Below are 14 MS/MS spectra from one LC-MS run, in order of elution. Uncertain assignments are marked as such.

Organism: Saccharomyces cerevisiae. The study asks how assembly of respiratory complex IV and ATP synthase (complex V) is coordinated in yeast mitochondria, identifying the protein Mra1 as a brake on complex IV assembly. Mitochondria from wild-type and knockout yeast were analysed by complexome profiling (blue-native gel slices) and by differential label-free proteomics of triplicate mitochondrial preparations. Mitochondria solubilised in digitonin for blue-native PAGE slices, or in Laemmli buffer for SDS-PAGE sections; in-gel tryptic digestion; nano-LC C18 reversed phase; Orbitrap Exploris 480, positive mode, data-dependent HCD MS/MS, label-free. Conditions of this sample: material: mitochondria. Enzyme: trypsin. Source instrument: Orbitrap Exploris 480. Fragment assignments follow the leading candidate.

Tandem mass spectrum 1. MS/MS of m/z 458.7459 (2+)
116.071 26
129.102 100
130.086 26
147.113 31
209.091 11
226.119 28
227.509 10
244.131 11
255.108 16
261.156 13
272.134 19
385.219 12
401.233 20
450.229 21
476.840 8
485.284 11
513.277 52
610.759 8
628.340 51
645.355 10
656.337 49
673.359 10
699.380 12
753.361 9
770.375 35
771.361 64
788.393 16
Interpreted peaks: 147.113 [y1 +K], 261.156 [y2 +N], 788.393 [y6], 656.337 [b5], 770.375 [b6 +N], 129.102 [y1-H2O], 130.086 [y1-NH3], 244.131 [y2-NH3], 771.361 [y6-NH3], 753.361 [b6-NH3], 450.229 [p-NH3²⁺]
Proposed peptides:
#1 KIPDW(ox)NK | possible, 40%
#2 DKRSPEGK | unlikely, 10%

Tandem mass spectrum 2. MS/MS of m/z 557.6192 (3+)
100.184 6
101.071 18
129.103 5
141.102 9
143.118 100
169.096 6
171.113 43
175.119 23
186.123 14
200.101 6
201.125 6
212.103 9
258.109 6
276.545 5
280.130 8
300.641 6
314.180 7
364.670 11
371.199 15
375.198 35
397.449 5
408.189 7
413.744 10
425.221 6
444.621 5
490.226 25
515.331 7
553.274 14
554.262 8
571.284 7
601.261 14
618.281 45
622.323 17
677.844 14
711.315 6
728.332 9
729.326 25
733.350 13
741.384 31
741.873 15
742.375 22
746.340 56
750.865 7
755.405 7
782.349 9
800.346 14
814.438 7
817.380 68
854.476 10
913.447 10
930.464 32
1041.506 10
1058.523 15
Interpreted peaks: 175.119 [y1 +R], 375.198 [y3 +AE], 490.226 [y4 +D], 618.281 [y5 +Q], 746.340 [y6 +Q], 817.380 [y7 +A], 930.464 [y8 +I], 1058.523 [y9 +Q], 622.323 [y10²⁺ +K(cam)], 750.865 [y12²⁺ +EQ], 171.113 [b2 +AV], 741.384 [b6], 371.199 [b6²⁺], 854.476 [b7 +I], 601.261 [y5-NH3], 300.641 [y5-H2O²⁺], 728.332 [y6-H2O], 729.326 [y6-NH3], 364.670 [y6-H2O²⁺], 800.346 [y7-NH3], 913.447 [y8-NH3], 1041.506 [y9-NH3], 677.844 [y11-NH3²⁺], 741.873 [y12-H2O²⁺], 143.118 [a2], 200.101 [internal-AQ], 258.109 [internal-EQ], 314.180 [internal-QK(cam)], 571.284 [internal-EQK(cam)Q], 101.071 [imm Q], 742.375 [y12-H2O²⁺+i]
Proposed peptides:
#1 AVEQK(cam)QIAQQDAER | likely, 75%

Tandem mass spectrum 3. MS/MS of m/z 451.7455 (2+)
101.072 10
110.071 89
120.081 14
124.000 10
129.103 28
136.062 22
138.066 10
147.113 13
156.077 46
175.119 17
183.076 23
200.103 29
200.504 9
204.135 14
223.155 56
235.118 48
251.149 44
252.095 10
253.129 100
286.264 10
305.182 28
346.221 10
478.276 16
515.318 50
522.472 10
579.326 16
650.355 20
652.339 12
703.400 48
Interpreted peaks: 156.077 [y1 +H], 253.129 [y2 +P], 652.339 [y6], 251.149 [b2 +HL], 478.276 [b4 +IN], 579.326 [b5 +T], 650.355 [b6 +A], 138.066 [y1-H2O], 235.118 [y2-H2O], 346.221 [b3-H2O], 223.155 [a2], 110.071 [imm H]
Proposed peptides:
#1 HLINTAPH | confident, 99%
Theoretical neutral mass: 901.4770 Da; Matched intensity: 58%; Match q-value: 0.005

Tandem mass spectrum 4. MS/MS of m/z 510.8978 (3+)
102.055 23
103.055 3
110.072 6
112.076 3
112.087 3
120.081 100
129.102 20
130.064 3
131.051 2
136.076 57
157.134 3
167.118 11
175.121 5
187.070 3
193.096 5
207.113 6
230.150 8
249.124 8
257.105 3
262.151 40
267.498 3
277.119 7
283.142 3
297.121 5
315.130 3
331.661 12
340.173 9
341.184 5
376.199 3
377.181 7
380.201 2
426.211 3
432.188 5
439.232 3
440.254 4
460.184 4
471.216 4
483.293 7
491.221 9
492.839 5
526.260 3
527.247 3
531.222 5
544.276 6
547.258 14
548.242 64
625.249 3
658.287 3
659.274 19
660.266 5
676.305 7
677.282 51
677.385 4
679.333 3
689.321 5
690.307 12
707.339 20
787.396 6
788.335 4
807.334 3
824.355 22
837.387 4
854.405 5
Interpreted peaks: 175.121 [y1 +R], 262.151 [y2 +S], 377.181 [y3 +N(deam)], 491.221 [y4 +N], 548.242 [y5 +G], 677.282 [y6 +E], 824.355 [y7 +F], 230.150 [b2 +TK], 544.276 [b5 +EQG], 707.339 [b6 +Y], 854.405 [b7 +F], 531.222 [y5-NH3], 659.274 [y6-H2O], 660.266 [y6-NH3], 807.334 [y7-NH3], 341.184 [b3-H2O], 526.260 [b5-H2O], 527.247 [b5-NH3], 689.321 [b6-H2O], 690.307 [b6-NH3], 837.387 [b7-NH3], 187.070 [internal-EG], 249.124 [internal-FE-CO], 277.119 [internal-FE], 297.121 [internal-EQG-H2O], 315.130 [internal-EQG], 102.055 [imm E], 112.087 [imm R-NH3], 120.081 [imm F], 136.076 [imm Y]
Proposed peptides:
#1 TKEQGYFEGNN(deam)SR | probable, 95%
Theoretical neutral mass: 1529.6747 Da; Matched intensity: 75%; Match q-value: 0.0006

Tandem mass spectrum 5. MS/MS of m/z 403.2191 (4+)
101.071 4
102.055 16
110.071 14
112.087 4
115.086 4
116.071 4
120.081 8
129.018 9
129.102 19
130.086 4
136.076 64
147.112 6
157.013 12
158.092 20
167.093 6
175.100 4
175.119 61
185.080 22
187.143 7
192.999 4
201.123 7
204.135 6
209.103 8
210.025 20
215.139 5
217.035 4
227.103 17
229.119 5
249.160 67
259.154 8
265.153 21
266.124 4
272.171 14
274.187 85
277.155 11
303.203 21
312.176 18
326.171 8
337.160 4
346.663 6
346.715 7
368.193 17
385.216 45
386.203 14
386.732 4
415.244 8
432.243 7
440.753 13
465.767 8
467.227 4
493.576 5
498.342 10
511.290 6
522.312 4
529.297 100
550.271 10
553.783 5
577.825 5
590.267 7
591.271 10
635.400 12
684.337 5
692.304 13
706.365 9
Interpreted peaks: 175.119 [y1 +R], 272.171 [y2 +P], 498.342 [y4 +LL], 635.400 [y5 +H], 415.244 [y6²⁺ +H(cam)], 465.767 [y7²⁺ +T], 522.312 [y8²⁺ +L], 209.103 [b2 +AH], 337.160 [b3 +Q], 158.092 [y1-NH3], 577.825 [y9-H2O²⁺], 101.071 [imm Q], 102.055 [imm E], 110.071 [imm H], 112.087 [imm R-NH3]
Proposed peptides:
#1 AHQTELTH(cam)HLLPR | possible, 50%
#2 AHQTELTHH(cam)LLPR | unlikely, 25%

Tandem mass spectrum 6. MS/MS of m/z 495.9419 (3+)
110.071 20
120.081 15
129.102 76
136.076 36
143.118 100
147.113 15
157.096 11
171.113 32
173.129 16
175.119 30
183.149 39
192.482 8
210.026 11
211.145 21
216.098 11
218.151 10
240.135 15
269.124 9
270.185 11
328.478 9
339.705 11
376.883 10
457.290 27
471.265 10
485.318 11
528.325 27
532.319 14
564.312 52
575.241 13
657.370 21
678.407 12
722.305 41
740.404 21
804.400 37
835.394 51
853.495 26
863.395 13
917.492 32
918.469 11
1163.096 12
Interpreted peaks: 175.119 [y1 +R], 457.290 [y3 +PK(cam)], 528.325 [y4 +A], 657.370 [y5 +E], 804.400 [y6 +M(ox)], 917.492 [y7 +L], 564.312 [y9²⁺ +PI], 171.113 [b2 +GI], 740.404 [y6-CH4SO], 853.495 [y7-CH4SO], 532.319 [y9-CH4SO²⁺], 143.118 [a2], 471.265 [internal-PILM(ox)]
Proposed peptides:
#1 GITSPILM(ox)EAPK(cam)R | likely, 75%

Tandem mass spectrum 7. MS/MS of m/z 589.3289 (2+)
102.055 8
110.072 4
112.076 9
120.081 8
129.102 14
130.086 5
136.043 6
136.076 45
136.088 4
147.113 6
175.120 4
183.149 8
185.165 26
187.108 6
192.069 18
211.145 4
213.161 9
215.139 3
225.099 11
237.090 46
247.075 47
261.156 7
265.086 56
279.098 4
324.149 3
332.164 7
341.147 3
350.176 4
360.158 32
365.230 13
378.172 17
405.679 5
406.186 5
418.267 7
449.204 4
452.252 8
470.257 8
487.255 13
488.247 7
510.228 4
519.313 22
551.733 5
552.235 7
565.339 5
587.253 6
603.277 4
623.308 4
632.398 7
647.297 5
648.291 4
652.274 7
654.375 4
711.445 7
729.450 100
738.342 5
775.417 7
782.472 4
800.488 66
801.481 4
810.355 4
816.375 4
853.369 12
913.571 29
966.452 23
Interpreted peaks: 147.113 [y1 +K], 418.267 [y4 +GTI], 519.313 [y5 +T], 632.398 [y6 +I], 729.450 [y7 +P], 365.230 [y7²⁺], 800.488 [y8 +A], 913.571 [y9 +I], 265.086 [b2 +M(diox)T], 378.172 [b3 +I], 449.204 [b4 +A], 129.102 [y1-H2O], 130.086 [y1-NH3], 711.445 [y7-H2O], 782.472 [y8-H2O], 247.075 [b2-H2O], 360.158 [b3-H2O], 136.043 [a1], 237.090 [a2], 350.176 [a3], 183.149 [internal-PI-CO], 211.145 [internal-PI], 215.139 [internal-TI]
Proposed peptides:
#1 M(diox)TIAPITGTIK | probable, 85%
Theoretical neutral mass: 1176.6424 Da; Matched intensity: 60%; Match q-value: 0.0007

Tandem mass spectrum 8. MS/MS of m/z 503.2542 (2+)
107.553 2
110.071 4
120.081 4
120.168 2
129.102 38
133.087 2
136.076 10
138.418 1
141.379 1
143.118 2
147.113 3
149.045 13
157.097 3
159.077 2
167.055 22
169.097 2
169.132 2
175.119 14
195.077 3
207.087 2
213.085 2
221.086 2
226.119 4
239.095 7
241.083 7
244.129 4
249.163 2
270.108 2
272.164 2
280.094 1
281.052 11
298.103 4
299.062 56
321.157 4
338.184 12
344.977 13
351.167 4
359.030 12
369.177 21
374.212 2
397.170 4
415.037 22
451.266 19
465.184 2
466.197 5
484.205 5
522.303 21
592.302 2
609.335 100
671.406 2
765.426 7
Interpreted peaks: 175.119 [y1 +R], 338.184 [y2 +Y], 451.266 [y3 +L], 522.303 [y4 +A], 609.335 [y5 +S], 765.426 [y7 +GV], 241.083 [b2 +(pyro)-EE], 298.103 [b3 +G], 397.170 [b4 +V], 484.205 [b5 +S], 321.157 [y2-NH3], 592.302 [y5-NH3], 374.212 [y7-H2O²⁺], 280.094 [b3-H2O], 466.197 [b5-H2O], 213.085 [a2], 270.108 [a3], 369.177 [a4], 129.102 [internal-GV-CO], 157.097 [internal-GV], 159.077 [internal-SA], 226.119 [internal-GVS-H2O], 244.129 [internal-GVS], 136.076 [imm Y]
Proposed peptides:
#1 (pyro)-EEGVSALYR | likely, 75%

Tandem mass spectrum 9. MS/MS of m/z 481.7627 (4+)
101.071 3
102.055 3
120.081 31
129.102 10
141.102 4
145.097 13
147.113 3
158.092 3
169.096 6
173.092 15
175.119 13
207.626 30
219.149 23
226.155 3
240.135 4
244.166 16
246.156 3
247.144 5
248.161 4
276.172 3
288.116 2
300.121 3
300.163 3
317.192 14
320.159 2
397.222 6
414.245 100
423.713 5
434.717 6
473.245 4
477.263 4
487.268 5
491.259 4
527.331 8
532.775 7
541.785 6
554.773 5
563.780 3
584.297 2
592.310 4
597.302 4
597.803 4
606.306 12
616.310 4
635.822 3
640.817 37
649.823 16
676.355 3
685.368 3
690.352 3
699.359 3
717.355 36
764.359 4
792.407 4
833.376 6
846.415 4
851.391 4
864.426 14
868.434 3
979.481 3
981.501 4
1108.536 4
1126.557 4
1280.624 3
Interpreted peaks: 175.119 [y1 +R], 246.156 [y2 +A], 317.192 [y3 +A], 414.245 [y4 +P], 207.626 [y4²⁺], 527.331 [y5 +L], 173.092 [b2 +TA], 320.159 [b3 +F], 868.434 [b7], 434.717 [b7²⁺], 981.501 [b8 +L], 491.259 [b8²⁺], 541.785 [b9²⁺ +T], 606.306 [b10²⁺ +E], 649.823 [b11²⁺ +S], 699.359 [b12²⁺ +V], 158.092 [y1-NH3], 300.163 [y3-NH3], 397.222 [y4-NH3], 487.268 [b4-H2O], 851.391 [b7-NH3], 532.775 [b9-H2O²⁺], 597.302 [b10-H2O²⁺], 1280.624 [b11-H2O], 640.817 [b11-H2O²⁺], 690.352 [b12-H2O²⁺], 145.097 [a2], 477.263 [p-H2O⁴⁺], 141.102 [internal-PA-CO], 169.096 [internal-PA], 240.135 [internal-PAA], 102.055 [imm E], 120.081 [imm F], 597.803 [b10-H2O²⁺+i]
Proposed peptides:
#1 TAFK(cam)PHELTESVLPAAR | possible, 50%
#2 TAFKPH(cam)ELTESVLPAAR | unlikely, 20%

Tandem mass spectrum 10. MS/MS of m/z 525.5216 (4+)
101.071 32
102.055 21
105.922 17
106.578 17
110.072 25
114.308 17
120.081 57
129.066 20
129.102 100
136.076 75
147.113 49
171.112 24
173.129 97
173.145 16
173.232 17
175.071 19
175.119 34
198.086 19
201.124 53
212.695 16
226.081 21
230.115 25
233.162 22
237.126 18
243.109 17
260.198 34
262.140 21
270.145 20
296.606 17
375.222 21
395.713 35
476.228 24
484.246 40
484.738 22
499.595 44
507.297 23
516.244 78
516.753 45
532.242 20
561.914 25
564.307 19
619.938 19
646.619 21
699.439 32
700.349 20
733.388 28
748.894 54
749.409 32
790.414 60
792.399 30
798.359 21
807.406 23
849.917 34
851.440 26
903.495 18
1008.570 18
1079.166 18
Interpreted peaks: 147.113 [y1 +K], 262.140 [y2 +D], 375.222 [y3 +I], 699.439 [y6 +PVK], 748.894 [y12²⁺], 499.595 [y12³⁺], 792.399 [y13²⁺ +S], 849.917 [y14²⁺ +D], 201.124 [b2 +LS], 700.349 [b7], 129.102 [y1-H2O], 270.145 [b3-H2O], 173.129 [a2], 110.072 [imm H], 136.076 [imm Y]
Proposed peptides:
#1 LSSLDSPDYLH(cam)DPVKIDK | possible, 55%
#2 LSSLDSPDYLHD(cam)PVKIDK | unlikely, 5%
#3 LSSLDSPD(cam)YLHDPVKIDK | unlikely, 5%
#4 LSSLDSPDYLHDPVK(cam)IDK | unlikely, 5%

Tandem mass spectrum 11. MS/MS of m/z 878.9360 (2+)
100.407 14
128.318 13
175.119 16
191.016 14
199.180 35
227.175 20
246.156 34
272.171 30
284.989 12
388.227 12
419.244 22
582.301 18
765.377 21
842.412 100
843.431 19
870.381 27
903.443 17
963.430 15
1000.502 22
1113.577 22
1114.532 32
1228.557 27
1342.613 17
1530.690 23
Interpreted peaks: 175.119 [y1 +R], 272.171 [y2 +P], 419.244 [y3 +F], 582.301 [y4 +Y], 842.412 [y6 +PY], 1114.532 [y9 +NGT], 1228.557 [y10 +N], 1342.613 [y11 +N], 1530.690 [y13 +TS], 227.175 [b2 +IL], 199.180 [a2]
Proposed peptides:
#1 ILTSNNNGTPYYFPR | confident, 99%
Theoretical neutral mass: 1755.8580 Da; Matched intensity: 58%; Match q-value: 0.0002

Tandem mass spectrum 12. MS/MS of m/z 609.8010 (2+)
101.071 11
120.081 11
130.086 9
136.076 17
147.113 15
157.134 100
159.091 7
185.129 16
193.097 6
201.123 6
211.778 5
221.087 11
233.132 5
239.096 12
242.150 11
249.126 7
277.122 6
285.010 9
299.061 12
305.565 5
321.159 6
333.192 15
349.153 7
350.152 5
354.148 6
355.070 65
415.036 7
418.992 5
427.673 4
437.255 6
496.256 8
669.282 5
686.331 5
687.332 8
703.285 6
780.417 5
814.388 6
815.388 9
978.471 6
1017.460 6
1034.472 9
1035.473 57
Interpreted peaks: 147.113 [y1 +K], 333.192 [y2 +W], 496.256 [y3 +Y], 686.331 [y4 +W(kyn)], 814.388 [y5 +Q], 1034.472 [y7 +GY], 185.129 [b2 +AI], 242.150 [b3 +G], 130.086 [y1-NH3], 157.134 [a2], 349.153 [internal-GYQ], 350.152 [internal-YW], 101.071 [imm Q], 136.076 [imm Y], 159.091 [imm W]
Proposed peptides:
#1 AIGYQW(kyn)YWK | probable, 90%
Theoretical neutral mass: 1217.5869 Da; Matched intensity: 45%; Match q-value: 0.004

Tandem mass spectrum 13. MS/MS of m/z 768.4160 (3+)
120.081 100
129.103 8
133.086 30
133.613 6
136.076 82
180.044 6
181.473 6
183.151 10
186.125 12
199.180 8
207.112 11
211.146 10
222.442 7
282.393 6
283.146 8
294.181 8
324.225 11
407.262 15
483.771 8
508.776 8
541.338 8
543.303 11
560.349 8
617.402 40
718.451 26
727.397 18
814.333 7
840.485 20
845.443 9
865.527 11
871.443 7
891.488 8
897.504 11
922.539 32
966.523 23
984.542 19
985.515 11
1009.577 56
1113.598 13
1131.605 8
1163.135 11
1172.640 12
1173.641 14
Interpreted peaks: 294.181 [y2 +FK], 407.262 [y3 +L], 617.402 [y5 +PI], 718.451 [y6 +T], 865.527 [y7 +F], 922.539 [y8 +G], 1009.577 [y9 +S], 1172.640 [y10 +Y], 541.338 [b4], 727.397 [b6 +EG], 840.485 [b7 +I], 897.504 [b8 +G], 984.542 [b9 +S], 1131.605 [b10 +F], 129.103 [y1-H2O], 966.523 [b9-H2O], 483.771 [b9-H2O²⁺], 1113.598 [b10-H2O], 199.180 [a2], 183.151 [internal-PI-CO], 211.146 [internal-PI], 120.081 [imm F], 136.076 [imm Y], 1173.641 [y10+i]
Proposed peptides:
#1 ILK(cam)EEGIGSFYSGFTPILFK | possible, 55%
#2 (cam)-ILKEEGIGSFYSGFTPILFK | unlikely, 10%
#3 ILKE(cam)EGIGSFYSGFTPILFK | unlikely, 5%

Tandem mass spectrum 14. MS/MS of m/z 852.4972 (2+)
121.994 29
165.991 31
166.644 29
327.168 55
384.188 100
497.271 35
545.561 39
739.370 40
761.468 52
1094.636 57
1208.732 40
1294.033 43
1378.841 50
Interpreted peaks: 761.468 [y7], 1094.636 [y10 +FSV], 327.168 [b4], 384.188 [b5 +G], 497.271 [b6 +L]
Proposed peptides:
#1 (fo)-GVAAGLLFSVGLFAVVR | possible, 40%